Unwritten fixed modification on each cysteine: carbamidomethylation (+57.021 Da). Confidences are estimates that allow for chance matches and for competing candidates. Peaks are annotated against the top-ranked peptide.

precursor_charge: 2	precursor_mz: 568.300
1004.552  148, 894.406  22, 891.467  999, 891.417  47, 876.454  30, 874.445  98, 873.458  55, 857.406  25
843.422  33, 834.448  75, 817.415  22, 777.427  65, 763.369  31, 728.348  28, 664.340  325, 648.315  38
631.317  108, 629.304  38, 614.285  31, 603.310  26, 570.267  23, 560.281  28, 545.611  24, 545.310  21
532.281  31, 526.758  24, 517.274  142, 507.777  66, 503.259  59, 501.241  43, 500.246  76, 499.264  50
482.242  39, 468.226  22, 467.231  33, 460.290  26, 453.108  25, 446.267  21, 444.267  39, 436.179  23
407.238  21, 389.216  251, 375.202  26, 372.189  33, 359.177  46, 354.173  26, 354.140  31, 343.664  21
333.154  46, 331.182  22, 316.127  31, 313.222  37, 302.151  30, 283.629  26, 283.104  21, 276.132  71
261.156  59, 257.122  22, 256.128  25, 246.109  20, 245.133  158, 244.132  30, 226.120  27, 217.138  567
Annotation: a2 217.138; y2-17 244.132; b2 245.133; int. QGA 257.122; y2 261.156; b3 302.151; a4 331.182; int. FQG 333.154; b4 359.177; y4-17 372.189; int. GGIF 375.202; y4 389.216; y5-17 500.246; y5 517.274; y6 664.340; y7 777.427; y8-17 817.415; y8 834.448; y9-17 874.445; y9 891.467; y10 1004.552
Candidate: MIGGIFQGANK 0.99
PTMs: none; Backbone bonds with an ion: 8 of 10; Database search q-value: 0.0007

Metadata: Taxon: Acetivibrio thermocellus DSM 2360. Sample conditions: strain: DSM 2360; material: secretome; medium: MTC medium with cellobiose. The proteins underwent trypsin digestion. The mass spectrometer used for acquisition was timsTOF HT.